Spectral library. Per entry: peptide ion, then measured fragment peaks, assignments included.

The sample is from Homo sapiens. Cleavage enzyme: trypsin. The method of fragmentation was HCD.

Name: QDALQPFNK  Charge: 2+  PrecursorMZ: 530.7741
• 110.071:404
• 120.081:1503 [immonium F]
• 129.102:3186 [y(1)-H2O+]
• 130.086:1208 [y(1)-NH3+]
• 136.075:424
• 147.113:1995 [y(1)+]
• 162.091:1691
• 175.119:494
• 181.060:564
• 187.144:662
• 197.129:365
• 198.088:470
• 201.123:520
• 203.121:415
• 215.139:1407
• 216.098:478 [a(2)+]
• 217.134:1344 [int(PF-CO)]
• 225.124:503
• 226.082:1298 [b(2)-H2O+]
• 226.118:651 [int(QP)]
• 227.065:584 [b(2)-NH3+]
• 242.150:1129 [int(LQ)]
• 244.092:1346 [b(2)+]
• 244.130:714 [y(2)-NH3+]
• 245.128:1234 [int(PF)]
• 252.097:385
• 261.156:2993 [y(2)+]
• 262.139:379
• 272.106:1849
• 297.121:403 [b(3)-H2O+]
• 315.130:1223 [b(3)+]
• 325.186:373
• 329.193:1478
• 359.172:1300 [int(PFN)]
• 382.212:356
• 383.192:1696
• 383.263:340
• 408.225:680 [y(3)+]
• 410.203:640 [b(4)-H2O+]
• 411.188:571 [b(4)-NH3+]
• 427.229:526
• 428.211:408 [b(4)+]
• 454.972:457
• 458.236:1389 [y(8)-NH3++]
• 488.249:602 [y(4)-NH3+]
• 505.277:10000 [y(4)+]
• 506.214:327
• 513.258:567
• 514.244:411
• 521.770:4495 [prec-H2O++]
• 524.209:409
• 538.261:2654 [b(5)-H2O+]
• 571.319:1499
• 605.340:357
• 615.319:1215
• 616.314:2499 [y(5)-NH3+]
• 633.331:631 [y(5)+]
• 672.366:5498
• 737.313:436
• 746.416:458 [y(6)+]
• 771.427:2457
• 817.453:1381 [y(7)+]
• 902.477:587
• 1020.479:368
Match probability: 99%